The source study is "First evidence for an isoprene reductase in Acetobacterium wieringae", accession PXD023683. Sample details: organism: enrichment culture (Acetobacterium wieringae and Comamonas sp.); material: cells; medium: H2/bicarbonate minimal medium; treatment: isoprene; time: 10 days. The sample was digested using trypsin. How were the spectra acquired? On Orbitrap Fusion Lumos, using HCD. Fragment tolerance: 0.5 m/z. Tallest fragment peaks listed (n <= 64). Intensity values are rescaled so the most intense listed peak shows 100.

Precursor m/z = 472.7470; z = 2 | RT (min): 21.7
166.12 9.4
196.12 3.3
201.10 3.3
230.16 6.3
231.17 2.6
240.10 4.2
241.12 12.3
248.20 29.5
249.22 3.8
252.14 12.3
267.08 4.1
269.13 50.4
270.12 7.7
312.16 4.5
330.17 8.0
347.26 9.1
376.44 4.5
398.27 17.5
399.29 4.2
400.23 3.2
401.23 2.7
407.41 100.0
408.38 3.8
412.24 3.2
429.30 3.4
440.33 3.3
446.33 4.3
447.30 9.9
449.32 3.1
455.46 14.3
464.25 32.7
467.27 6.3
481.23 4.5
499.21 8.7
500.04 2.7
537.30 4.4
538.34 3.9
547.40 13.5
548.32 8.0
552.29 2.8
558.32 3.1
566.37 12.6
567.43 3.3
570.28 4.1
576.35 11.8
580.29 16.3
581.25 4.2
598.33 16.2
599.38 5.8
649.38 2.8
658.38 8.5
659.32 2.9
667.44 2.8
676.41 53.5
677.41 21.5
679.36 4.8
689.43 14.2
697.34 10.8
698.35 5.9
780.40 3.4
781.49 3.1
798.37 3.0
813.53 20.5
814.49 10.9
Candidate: MHETVVTK, very high, 99%
Modifications: none
Chemical formula: C40H69N11O13S
Calculated monoisotopic mass: 943.4797 Da
Error: -0.3 ppm
Bond coverage: 7 of 7
Residues the ladder does not order: none
Peaks accounted for:
* 407.41 = y7²⁺
* 676.41 = y6
* 269.13 = b2
* 248.20 = y2
* 677.41 = y6 iso1
* 813.53 = y7
* 398.27 = b3
* 580.29 = b5-H2O
* 598.33 = b5
* 547.40 = y5
* 241.12 = a2
* 252.14 = b2-NH3
* 814.49 = y7 iso1
* 697.34 = b6
* 347.26 = y3
* 499.21 = b4
* 658.38 = y6-H2O
* 230.16 = y2-H2O
* 698.35 = b6 iso1
* 599.38 = b5 iso1
* 679.36 = b6-H2O
* 481.23 = b4-H2O
* 446.33 = y4
* 581.25 = b5-H2O iso1
* 399.29 = b3 iso1
* 570.28 = a5
* 429.30 = y4-NH3
* 780.40 = b7-H2O
* 798.37 = b7
* 500.04 = b4 iso1